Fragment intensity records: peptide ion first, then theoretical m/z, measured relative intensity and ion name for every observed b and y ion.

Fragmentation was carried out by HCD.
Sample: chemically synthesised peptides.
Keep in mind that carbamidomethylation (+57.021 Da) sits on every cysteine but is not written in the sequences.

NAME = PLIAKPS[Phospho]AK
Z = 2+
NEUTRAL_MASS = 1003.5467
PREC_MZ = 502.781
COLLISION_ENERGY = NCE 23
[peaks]
<p m="147.113" h="30"/> y1+
<p m="211.144" h="949"/> b2+
<p m="218.150" h="100"/> y2+
<p m="324.228" h="290"/> b3+
<p m="395.265" h="130"/> b4+
<p m="397.712" h="110"/> y7++
<p m="482.201" h="210"/> y4+
<p m="523.360" h="160"/> b5+
<p m="610.296" h="150"/> y5+
<p m="681.333" h="569"/> y6+
<p m="794.417" h="999"/> y7+
<p m="907.501" h="140"/> y8+

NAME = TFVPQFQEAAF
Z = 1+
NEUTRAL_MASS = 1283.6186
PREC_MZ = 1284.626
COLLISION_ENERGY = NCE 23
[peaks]
<p m="565.262" h="30"/> y5+
<p m="573.303" h="20"/> b5+
<p m="712.330" h="50"/> y6+
<p m="720.372" h="100"/> b6+
<p m="848.430" h="100"/> b7+
<p m="937.441" h="999"/> y8+
<p m="977.473" h="160"/> b8+
<p m="1036.510" h="100"/> y9+
<p m="1048.510" h="250"/> b9+
<p m="1119.547" h="360"/> b10+

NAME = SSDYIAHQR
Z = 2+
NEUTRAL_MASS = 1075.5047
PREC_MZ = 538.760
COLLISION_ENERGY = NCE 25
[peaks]
<p m="175.071" h="100"/> b2+
<p m="175.119" h="80"/> y1+
<p m="256.140" h="10"/> y4++
<p m="290.098" h="310"/> b3+
<p m="303.178" h="200"/> y2+
<p m="312.682" h="50"/> y5++
<p m="394.214" h="320"/> y6++
<p m="440.236" h="340"/> y3+
<p m="451.728" h="390"/> y7++
<p m="453.162" h="340"/> b4+
<p m="495.244" h="210"/> y8++
<p m="511.274" h="999"/> y4+
<p m="566.246" h="130"/> b5+
<p m="624.358" h="509"/> y5+
<p m="637.283" h="60"/> b6+
<p m="774.342" h="90"/> b7+
<p m="787.421" h="170"/> y6+
<p m="902.448" h="180"/> y7+

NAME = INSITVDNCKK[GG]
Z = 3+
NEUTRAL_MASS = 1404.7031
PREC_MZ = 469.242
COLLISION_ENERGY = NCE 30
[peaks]
<p m="228.134" h="490"/> b2+
<p m="261.156" h="150"/> y1+
<p m="275.144" h="20"/> y3++
<p m="315.166" h="440"/> b3+
<p m="332.166" h="20"/> y4++
<p m="389.251" h="200"/> y2+
<p m="389.679" h="30"/> y5++
<p m="428.250" h="20"/> b4+
<p m="439.213" h="80"/> y6++
<p m="489.737" h="130"/> y7++
<p m="529.298" h="50"/> b5+
<p m="546.279" h="50"/> y8++
<p m="549.281" h="270"/> y3+
<p m="589.795" h="110"/> y9++
<p m="663.324" h="340"/> y4+
<p m="778.351" h="999"/> y5+
<p m="877.420" h="340"/> y6+
<p m="978.467" h="619"/> y7+
<p m="1091.551" h="40"/> y8+
<p m="1178.583" h="10"/> y9+

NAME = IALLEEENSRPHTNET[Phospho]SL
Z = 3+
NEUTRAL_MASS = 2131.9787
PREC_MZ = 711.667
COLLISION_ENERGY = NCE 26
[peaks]
<p m="110.071" h="30"/> H immonium
<p m="132.102" h="100"/> y1+
<p m="185.128" h="999"/> b2+
<p m="219.134" h="110"/> y2+
<p m="298.213" h="559"/> b3+
<p m="411.297" h="60"/> b4+
<p m="695.360" h="40"/> b12++
<p m="797.331" h="110"/> y13++
<p m="861.852" h="460"/> y14++
<p m="867.426" h="160"/> b15++
<p m="918.394" h="679"/> y15++
<p m="974.936" h="879"/> y16++
<p m="978.393" h="150"/> y8+
<p m="1010.455" h="480"/> y17++

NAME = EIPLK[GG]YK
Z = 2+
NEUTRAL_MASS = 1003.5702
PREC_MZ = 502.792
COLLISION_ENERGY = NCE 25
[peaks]
<p m="243.134" h="100"/> b2+
<p m="310.176" h="40"/> y2+
<p m="381.729" h="999"/> y5++
<p m="552.314" h="60"/> y3+
<p m="665.398" h="40"/> y4+
<p m="762.451" h="579"/> y5+

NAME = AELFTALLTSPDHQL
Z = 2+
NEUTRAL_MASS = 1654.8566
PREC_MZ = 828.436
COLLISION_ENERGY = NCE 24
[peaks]
<p m="201.087" h="240"/> b2+
<p m="260.160" h="20"/> y2+
<p m="314.171" h="460"/> b3+
<p m="397.219" h="120"/> y3+
<p m="461.239" h="140"/> b4+
<p m="512.246" h="30"/> y4+
<p m="562.287" h="160"/> b5+
<p m="598.320" h="20"/> y11++
<p m="609.299" h="799"/> y5+
<p m="633.324" h="360"/> b6+
<p m="671.854" h="40"/> y12++
<p m="696.331" h="909"/> y6+
<p m="728.396" h="240"/> y13++
<p m="746.408" h="430"/> b7+
<p m="762.888" h="30"/> b14++
<p m="797.379" h="999"/> y7+
<p m="859.492" h="260"/> b8+
<p m="910.463" h="709"/> y8+
<p m="960.540" h="130"/> b9+
<p m="1023.547" h="480"/> y9+
<p m="1047.572" h="30"/> b10+
<p m="1094.584" h="320"/> y10+
<p m="1195.632" h="370"/> y11+
<p m="1342.700" h="160"/> y12+
<p m="1455.784" h="40"/> y13+

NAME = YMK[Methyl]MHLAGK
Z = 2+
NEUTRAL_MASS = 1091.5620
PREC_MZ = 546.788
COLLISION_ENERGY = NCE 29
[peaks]
<p m="147.113" h="250"/> y1+
<p m="204.134" h="999"/> y2+
<p m="275.171" h="739"/> y3+
<p m="353.164" h="200"/> b5++
<p m="388.255" h="280"/> y4+
<p m="399.736" h="370"/> y7++
<p m="409.706" h="370"/> b6++
<p m="437.222" h="40"/> b3+
<p m="445.225" h="380"/> b7++
<p m="465.257" h="350"/> y8++
<p m="473.736" h="280"/> b8++
<p m="525.314" h="80"/> y5+
<p m="568.262" h="160"/> b4+
<p m="656.355" h="330"/> y6+
<p m="705.321" h="749"/> b5+
<p m="798.465" h="599"/> y7+
<p m="818.405" h="509"/> b6+
<p m="889.442" h="629"/> b7+
<p m="929.506" h="130"/> y8+
<p m="946.464" h="280"/> b8+

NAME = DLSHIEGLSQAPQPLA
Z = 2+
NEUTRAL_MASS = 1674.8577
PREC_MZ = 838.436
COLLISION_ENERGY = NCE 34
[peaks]
<p m="203.139" h="140"/> y2+
<p m="229.118" h="30"/> b2+
<p m="300.192" h="999"/> y3+
<p m="428.250" h="20"/> y4+
<p m="433.224" h="20"/> b8++
<p m="453.209" h="210"/> b4+
<p m="525.303" h="160"/> y5+
<p m="540.770" h="20"/> b10++
<p m="566.293" h="190"/> b5+
<p m="576.288" h="40"/> b11++
<p m="596.340" h="50"/> y6+
<p m="624.815" h="20"/> b12++
<p m="695.336" h="180"/> b6+
<p m="724.381" h="20"/> y14++
<p m="737.370" h="20"/> b14++
<p m="752.357" h="180"/> b7+
<p m="780.923" h="10"/> y15++
<p m="865.441" h="250"/> b8+
<p m="952.473" h="70"/> b9+
<p m="1080.532" h="100"/> b10+
<p m="1151.569" h="300"/> b11+
<p m="1248.622" h="20"/> b12+
<p m="1376.680" h="80"/> b13+

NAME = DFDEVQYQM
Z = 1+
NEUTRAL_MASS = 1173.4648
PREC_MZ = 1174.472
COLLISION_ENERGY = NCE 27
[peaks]
<p m="263.103" h="150"/> b2+
<p m="278.117" h="170"/> y2+
<p m="378.130" h="380"/> b3+
<p m="441.180" h="150"/> y3+
<p m="507.172" h="999"/> b4+
<p m="569.239" h="190"/> y4+
<p m="606.241" h="619"/> b5+
<p m="668.307" h="30"/> y5+
<p m="734.299" h="260"/> b6+
<p m="897.362" h="370"/> b7+
<p m="1025.421" h="60"/> b8+

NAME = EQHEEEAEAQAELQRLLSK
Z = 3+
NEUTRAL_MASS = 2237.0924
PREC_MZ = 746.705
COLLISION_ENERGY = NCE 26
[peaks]
<p m="147.113" h="285"/> y1+
<p m="234.145" h="714"/> y2+
<p m="258.108" h="428"/> b2+
<p m="395.167" h="571"/> b3+
<p m="524.210" h="285"/> b4+
<p m="628.870" h="285"/> y11++
<p m="728.910" h="285"/> y13++
<p m="744.473" h="143"/> y6+
<p m="793.431" h="285"/> y14++
<p m="857.557" h="143"/> y7+
<p m="857.952" h="856"/> y15++
<p m="922.473" h="856"/> y16++
<p m="986.599" h="143"/> y8+
<p m="991.003" h="999"/> y17++
<p m="1002.985" h="143"/> b17++
<p m="1057.636" h="285"/> y9+